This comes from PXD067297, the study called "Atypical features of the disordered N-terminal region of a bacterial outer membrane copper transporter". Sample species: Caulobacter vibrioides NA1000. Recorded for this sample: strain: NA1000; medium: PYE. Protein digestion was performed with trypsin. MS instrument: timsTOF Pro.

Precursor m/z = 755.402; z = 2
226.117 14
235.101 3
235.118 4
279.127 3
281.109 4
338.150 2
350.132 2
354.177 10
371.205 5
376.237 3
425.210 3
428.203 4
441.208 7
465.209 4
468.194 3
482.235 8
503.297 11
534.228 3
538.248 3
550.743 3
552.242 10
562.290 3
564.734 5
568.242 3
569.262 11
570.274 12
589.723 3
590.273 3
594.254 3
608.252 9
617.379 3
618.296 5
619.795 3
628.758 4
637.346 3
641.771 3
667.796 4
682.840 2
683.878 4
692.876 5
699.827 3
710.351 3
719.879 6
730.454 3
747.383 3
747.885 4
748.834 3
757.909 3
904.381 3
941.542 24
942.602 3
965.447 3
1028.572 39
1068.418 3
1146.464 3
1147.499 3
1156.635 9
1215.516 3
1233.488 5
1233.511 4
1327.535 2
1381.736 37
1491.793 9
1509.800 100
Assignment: AGPQQSPDIIQVTR
Estimated probability: 0.99
Modified residues: none | Elemental formula: C64H108N20O22 | Share of listed intensity explained: 62% | Backbone bonds with an ion: 7 of 13 | Specificity: one end was not made by the enzyme | Order taken from the database: P7-I10, Q11-R14
Fragment ions:
226.117 14 b3
235.101 3 unassigned
235.118 4 unassigned
279.127 3 unassigned
281.109 4 unassigned
338.150 2 unassigned
350.132 2 unassigned
354.177 10 b4
371.205 5 unassigned
376.237 3 unassigned
425.210 3 unassigned
428.203 4 unassigned
441.208 7 internal-PQQS
465.209 4 b5-NH3
468.194 3 unassigned
482.235 8 b5
503.297 11 y4
534.228 3 unassigned
538.248 3 unassigned
550.743 3 unassigned
552.242 10 b6-NH3
562.290 3 unassigned
564.734 5 unassigned
568.242 3 unassigned
569.262 11 b6
570.274 12 unassigned
589.723 3 unassigned
590.273 3 unassigned
594.254 3 unassigned
608.252 9 unassigned
617.379 3 unassigned
618.296 5 unassigned
619.795 3 unassigned
628.758 4 unassigned
637.346 3 unassigned
641.771 3 unassigned
667.796 4 unassigned
682.840 2 unassigned
683.878 4 unassigned
692.876 5 unassigned
699.827 3 unassigned
710.351 3 unassigned
719.879 6 y13(2+)
730.454 3 unassigned
747.383 3 unassigned
747.885 4 unassigned
748.834 3 unassigned
757.909 3 unassigned
904.381 3 unassigned
941.542 24 y8
942.602 3 unassigned
965.447 3 unassigned
1028.572 39 y9
1068.418 3 unassigned
1146.464 3 unassigned
1147.499 3 unassigned
1156.635 9 y10
1215.516 3 unassigned
1233.488 5 unassigned
1233.511 4 unassigned
1327.535 2 unassigned
1381.736 37 y12
1491.793 9 unassigned
1509.800 100 precursor